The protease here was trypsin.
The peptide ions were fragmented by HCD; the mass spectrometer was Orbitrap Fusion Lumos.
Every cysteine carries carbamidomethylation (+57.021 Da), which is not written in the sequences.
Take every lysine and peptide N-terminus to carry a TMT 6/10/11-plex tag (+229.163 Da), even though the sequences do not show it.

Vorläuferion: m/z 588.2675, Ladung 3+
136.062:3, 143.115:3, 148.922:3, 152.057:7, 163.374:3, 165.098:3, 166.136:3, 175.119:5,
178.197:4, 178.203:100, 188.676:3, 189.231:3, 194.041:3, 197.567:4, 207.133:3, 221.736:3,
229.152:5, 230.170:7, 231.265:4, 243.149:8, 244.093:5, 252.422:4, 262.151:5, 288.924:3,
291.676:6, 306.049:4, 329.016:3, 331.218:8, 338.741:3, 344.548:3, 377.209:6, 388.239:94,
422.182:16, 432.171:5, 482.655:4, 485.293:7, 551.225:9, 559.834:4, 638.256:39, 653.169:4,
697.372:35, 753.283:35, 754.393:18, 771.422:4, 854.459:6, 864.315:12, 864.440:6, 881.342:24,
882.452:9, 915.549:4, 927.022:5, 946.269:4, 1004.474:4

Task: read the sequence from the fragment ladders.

The precursor ion (m/z 588.2675, charge 3+) has a neutral mass of 1761.781 Da.

Starting from water plus a proton (19.018), the y series reads from the C-terminus:
y1 175.119: +156.101 = R
y2 262.151: +87.032 = S
y3 422.182: +160.031 = C(+57.02)
y4 551.225: +129.043 = E
y5 638.256: +87.031 = S
y6 753.283: +115.027 = D
y7 881.342: +128.059 = Q
How far from the last y ion to MH+? 881.45 = a gap (residues unknown)

b-ion ladder, read starting at the N-terminus, from a single proton (1.007):
b1 331.218: +330.211 = T with the terminal +229.16
b2 388.239: +57.021 = G
b3 485.293: +97.054 = P
b5 697.372: +212.079 = a gap (could be D + P, in either order)
b6 754.393: +57.021 = G
b7 882.452: +128.059 = Q

That gives TGP<212.079>GQQDSECSR; these steps do not settle the rest.

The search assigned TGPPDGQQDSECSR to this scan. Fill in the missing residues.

212.079 = PD (calculated 212.080)
Its calculated mass is 1761.779 Da, and the precursor gives 1761.781.

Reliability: 99%
Fragment assignments:
175.119: y1
230.170: tag ion
244.093: internal-QD
262.151: y2
331.218: b1
388.239: b2
422.182: y3
432.171: y7-H2O^2
485.293: b3
551.225: y4
638.256: y5
697.372: b5
753.283: y6
754.393: b6
854.459: a7
864.315: y7-NH3
864.440: b7-H2O
881.342: y7
882.452: b7